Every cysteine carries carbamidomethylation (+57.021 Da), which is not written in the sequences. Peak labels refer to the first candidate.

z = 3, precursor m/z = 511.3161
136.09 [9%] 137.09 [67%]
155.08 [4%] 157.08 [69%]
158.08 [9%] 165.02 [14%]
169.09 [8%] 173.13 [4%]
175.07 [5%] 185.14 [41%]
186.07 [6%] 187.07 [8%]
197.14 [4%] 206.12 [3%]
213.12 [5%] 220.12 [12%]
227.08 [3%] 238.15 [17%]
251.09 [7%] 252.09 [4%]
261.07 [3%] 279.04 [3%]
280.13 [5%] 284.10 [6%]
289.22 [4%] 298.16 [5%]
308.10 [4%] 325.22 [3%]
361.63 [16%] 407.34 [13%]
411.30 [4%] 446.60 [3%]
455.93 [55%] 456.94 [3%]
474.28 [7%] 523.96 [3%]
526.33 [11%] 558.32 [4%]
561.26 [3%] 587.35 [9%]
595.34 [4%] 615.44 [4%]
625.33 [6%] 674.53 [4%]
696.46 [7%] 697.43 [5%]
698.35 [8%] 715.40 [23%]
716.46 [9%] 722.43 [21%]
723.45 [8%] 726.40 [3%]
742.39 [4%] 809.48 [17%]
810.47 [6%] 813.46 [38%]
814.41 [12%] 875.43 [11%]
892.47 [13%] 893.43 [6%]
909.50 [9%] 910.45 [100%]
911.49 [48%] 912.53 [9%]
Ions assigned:
157.08,a_2
185.14,y_1 or b_2
206.12,y_3^2
407.34,y_7^2
411.30,y_3
455.93,y_8^2
523.96,y_9^2
558.32,y_4
698.35,y_6-H2O
716.46,y_6
722.43,y_13-NH3^2 or y_13-H2O^2
813.46,y_7
814.41,y_7 13C
910.45,y_8
911.49,y_8 13C
Candidate: AILSTK[+8.0142]PPGTFLLR[+10.0083] (prob. 0.99)
Mods: a heavy SILAC label on K6 and a heavy SILAC label on R14
Precursor mass error: +0.8 ppm
Source protein: Signal transducer and activator of transcription 3 (STAT3, P40763)
Protein positions: 596-609
Organism: Homo sapiens

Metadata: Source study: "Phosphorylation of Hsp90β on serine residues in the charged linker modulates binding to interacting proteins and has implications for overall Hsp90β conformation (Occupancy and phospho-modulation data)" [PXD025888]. Species: Homo sapiens. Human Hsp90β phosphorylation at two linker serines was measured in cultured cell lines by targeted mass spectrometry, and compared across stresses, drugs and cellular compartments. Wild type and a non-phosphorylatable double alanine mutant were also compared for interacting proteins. Mass spectrometer: Orbitrap Fusion. Low-resolution MS/MS; allow 0.5 m/z on fragment masses.